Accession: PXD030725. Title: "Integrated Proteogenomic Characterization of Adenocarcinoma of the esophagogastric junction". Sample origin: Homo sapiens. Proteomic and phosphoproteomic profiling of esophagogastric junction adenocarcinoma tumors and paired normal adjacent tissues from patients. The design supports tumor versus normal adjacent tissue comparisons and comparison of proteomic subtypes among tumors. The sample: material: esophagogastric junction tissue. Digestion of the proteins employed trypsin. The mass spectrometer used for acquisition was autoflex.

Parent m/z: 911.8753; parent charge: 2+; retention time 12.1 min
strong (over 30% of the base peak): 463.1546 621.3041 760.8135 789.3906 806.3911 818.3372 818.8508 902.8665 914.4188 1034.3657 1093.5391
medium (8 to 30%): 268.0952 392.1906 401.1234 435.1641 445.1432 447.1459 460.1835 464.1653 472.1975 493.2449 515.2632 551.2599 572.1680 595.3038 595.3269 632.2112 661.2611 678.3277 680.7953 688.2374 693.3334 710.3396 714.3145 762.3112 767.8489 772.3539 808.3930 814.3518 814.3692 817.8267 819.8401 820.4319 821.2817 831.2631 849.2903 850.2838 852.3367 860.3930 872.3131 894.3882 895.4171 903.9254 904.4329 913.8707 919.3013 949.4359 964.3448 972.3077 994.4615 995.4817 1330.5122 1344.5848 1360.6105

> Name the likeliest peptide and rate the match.
STNC[+57.0215]PEC[+57.0215]NAPAQTNMK, probability 0.99

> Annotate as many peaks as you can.
  392.1906 y3
  435.1641 a4
  445.1432 b4-H2O
  463.1546 b4
  493.2449 y4
  621.3041 y5
  680.7953 y12^2
  760.8135 y13^2
  772.3539 y7-NH3
  789.3906 y7
  817.8267 y14^2
  831.2631 b7-H2O
  849.2903 b7
  902.8665 precursor-H2O^2
  1034.3657 b9
  1330.5122 b12
  1360.6105 y12

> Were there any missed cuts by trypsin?
None present.

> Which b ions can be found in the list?
b4, b7, b9 and b12.